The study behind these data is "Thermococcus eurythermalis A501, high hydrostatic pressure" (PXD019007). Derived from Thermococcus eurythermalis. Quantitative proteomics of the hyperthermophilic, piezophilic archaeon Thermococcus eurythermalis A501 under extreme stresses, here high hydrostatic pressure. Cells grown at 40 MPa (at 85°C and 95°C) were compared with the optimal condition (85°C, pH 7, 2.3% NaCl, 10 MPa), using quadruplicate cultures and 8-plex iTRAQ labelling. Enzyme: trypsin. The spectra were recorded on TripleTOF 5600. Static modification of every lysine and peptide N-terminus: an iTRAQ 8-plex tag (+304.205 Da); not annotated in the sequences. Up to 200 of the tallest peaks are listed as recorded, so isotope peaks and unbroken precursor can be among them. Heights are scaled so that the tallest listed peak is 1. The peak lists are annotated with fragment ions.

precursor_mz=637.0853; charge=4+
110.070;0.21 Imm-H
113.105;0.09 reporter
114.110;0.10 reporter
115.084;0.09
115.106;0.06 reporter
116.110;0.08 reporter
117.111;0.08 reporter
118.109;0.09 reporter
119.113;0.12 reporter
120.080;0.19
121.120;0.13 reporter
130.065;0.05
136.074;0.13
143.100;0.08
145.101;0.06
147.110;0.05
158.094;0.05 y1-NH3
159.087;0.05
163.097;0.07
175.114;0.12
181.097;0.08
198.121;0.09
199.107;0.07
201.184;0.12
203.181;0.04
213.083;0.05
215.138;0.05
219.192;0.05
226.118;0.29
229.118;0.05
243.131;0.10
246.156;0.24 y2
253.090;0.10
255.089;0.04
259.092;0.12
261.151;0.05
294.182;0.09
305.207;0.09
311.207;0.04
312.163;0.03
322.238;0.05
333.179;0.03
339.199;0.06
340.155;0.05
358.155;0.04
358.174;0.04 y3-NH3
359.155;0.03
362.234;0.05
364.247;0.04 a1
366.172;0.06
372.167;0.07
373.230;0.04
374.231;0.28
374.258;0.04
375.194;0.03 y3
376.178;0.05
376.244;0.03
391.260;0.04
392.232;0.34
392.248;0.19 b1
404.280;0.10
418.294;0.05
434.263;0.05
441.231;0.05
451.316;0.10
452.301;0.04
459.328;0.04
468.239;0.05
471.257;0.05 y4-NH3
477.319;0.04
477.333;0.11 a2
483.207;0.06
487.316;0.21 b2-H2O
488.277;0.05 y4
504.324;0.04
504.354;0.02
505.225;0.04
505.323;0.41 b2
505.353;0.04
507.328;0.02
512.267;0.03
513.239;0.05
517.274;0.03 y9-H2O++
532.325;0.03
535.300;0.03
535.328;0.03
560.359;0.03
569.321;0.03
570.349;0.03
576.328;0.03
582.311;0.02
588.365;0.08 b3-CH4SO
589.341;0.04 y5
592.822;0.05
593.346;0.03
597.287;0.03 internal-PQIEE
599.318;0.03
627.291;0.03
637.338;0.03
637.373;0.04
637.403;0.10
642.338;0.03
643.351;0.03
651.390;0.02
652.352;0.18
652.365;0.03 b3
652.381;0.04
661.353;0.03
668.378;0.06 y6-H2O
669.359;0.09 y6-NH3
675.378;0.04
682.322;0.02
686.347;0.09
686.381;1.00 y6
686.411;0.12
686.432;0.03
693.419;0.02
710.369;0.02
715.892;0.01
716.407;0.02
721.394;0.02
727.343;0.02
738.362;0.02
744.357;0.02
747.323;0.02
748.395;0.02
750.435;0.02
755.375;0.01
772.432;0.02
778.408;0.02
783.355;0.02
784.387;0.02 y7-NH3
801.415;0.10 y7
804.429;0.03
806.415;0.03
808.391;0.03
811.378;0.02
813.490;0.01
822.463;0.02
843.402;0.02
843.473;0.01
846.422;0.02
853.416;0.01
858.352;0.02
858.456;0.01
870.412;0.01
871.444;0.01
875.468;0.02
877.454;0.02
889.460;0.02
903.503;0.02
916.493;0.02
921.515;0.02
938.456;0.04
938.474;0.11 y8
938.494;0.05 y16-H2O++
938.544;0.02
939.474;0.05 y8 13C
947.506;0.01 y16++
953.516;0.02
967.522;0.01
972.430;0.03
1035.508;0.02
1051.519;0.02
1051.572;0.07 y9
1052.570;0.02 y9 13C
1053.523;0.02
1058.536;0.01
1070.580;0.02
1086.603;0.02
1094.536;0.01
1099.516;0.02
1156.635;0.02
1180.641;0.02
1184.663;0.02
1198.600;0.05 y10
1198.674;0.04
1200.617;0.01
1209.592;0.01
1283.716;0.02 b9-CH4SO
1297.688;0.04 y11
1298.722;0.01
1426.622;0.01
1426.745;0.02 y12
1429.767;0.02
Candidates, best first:
* SIM[Oxidation]PQIEEVFLHDPTIEAR - 99%
Chemical formula: C106[13C]7H181N28[15N]O35S
Mass error: -3.1 ppm
Backbone bonds with an ion: 14 of 18
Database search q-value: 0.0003
Source protein: NADH dehydrogenase (TEU_02010, A0A097QRV8)
Residues: 182-200
Species: Thermococcus eurythermalis
Measured neutral mass: 2544.312 Da
Residues whose order the peaks leave open: P4-E7, A18-R19